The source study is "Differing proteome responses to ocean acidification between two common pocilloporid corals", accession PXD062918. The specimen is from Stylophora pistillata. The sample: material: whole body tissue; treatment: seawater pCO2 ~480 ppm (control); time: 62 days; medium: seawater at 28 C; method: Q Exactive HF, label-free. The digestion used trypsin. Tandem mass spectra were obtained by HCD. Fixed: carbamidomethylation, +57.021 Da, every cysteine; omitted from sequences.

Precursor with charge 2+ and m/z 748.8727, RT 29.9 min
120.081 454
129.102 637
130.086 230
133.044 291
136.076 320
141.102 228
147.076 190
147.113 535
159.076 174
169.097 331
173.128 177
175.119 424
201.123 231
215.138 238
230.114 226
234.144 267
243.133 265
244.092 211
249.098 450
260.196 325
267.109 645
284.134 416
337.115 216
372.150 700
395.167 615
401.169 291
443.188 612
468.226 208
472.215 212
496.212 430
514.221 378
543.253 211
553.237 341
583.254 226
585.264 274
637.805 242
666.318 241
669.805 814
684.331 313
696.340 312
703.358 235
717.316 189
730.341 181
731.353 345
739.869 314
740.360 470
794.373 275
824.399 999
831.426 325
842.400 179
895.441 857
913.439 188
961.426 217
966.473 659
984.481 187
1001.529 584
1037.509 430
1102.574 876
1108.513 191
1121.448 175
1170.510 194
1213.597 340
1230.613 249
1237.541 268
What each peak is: 1102.57 is y(10); 267.11 is b(2); 129.10 is y(1)-H2O; 395.17 is b(3); 443.19 is internal-QANE; 1001.53 is y(9); 147.11 is y(1); 740.36 is prec-NH3++; 249.10 is b(2)-H2O; 496.21 is b(4); 553.24 is b(5); 1213.60 is y(11)-NH3; 260.20 is y(2); 831.43 is y(7); 739.87 is prec-H2O++; 794.37 is b(7); 1237.54 is b(11); 1230.61 is y(11); 666.32 is b(6); 703.36 is y(6); 130.09 is y(1)-NH3; 1108.51 is b(10); 984.48 is y(9)-NH3
Assignment: [Acetyl]-SHQTGIQANEELK (confident)
Modified residues: acetylation on the N-terminus; Elemental formula: C62H101N19O24; Monoisotopic mass: 1495.7267 Da; Explained intensity: 41%; Backbone bonds with an ion: 9 of 12; Source protein: Twinfilin-1 (Twf1, A0A2B4RRT7); Organism: Stylophora pistillata; Order not fixed by the main ion series: S1-H2, A8-E10